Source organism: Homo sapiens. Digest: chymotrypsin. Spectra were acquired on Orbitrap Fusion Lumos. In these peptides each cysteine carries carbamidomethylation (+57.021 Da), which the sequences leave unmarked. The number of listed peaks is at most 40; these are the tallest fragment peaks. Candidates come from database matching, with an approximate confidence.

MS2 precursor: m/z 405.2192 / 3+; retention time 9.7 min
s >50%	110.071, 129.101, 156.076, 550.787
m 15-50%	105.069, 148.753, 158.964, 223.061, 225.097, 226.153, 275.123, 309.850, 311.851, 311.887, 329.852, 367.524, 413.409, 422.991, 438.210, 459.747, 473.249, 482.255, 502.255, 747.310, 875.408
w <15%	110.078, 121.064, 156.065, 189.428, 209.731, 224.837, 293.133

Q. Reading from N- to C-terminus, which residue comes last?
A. Residue: histidine (H).

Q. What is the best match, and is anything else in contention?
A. LPKKTESHHH
Chance of being right: 99%

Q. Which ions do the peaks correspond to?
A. 110.071 = immonium H; 156.076 = y1; 225.097 = SH internal; 226.153 = PK internal; 275.123 = y2-H2O; 293.133 = y2; 367.524 = y9^3; 438.210 = y7^2; 502.255 = y8^2; 550.787 = y9^2; 747.310 = y6; 875.408 = y7